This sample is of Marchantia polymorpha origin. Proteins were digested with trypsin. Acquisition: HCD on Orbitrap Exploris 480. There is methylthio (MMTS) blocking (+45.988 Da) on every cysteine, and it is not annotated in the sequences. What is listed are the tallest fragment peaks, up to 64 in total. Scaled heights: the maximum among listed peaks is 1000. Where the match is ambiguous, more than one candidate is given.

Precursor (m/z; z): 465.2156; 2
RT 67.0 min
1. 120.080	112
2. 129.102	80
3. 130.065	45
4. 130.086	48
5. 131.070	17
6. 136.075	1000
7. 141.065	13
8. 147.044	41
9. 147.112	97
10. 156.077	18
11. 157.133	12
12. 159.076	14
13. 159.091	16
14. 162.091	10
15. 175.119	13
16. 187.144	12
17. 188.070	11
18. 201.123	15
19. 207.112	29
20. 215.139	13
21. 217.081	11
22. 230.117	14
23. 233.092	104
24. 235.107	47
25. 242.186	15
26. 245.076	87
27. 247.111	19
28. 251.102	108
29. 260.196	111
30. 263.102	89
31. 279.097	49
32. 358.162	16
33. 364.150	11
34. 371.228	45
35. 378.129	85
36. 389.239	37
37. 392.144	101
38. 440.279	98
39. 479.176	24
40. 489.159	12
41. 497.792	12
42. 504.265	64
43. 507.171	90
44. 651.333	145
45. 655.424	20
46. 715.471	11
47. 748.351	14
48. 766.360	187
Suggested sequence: YDFDEIK
How sure: firm, 99%
Mods: none; Share of listed intensity explained: 81%; Observed mass: 928.417 Da
Fragment matches: 147.112 y1 +K, 260.196 y2 +I, 389.239 y3 +E, 504.265 y4 +D, 651.333 y5 +F, 766.360 y6 +D, 279.097 b2 +YD, 129.102 y1-H2O, 130.086 y1-NH3, 242.186 y2-H2O, 371.228 y3-H2O, 748.351 y6-H2O, 251.102 a2, 217.081 int. DE-CO, 235.107 int. DF-CO, 245.076 int. DE, 263.102 int. DF, 358.162 int. DEI, 378.129 int. DFD, 392.144 int. FDE, 507.171 int. DFDE, 120.080 immonium F, 136.075 immonium Y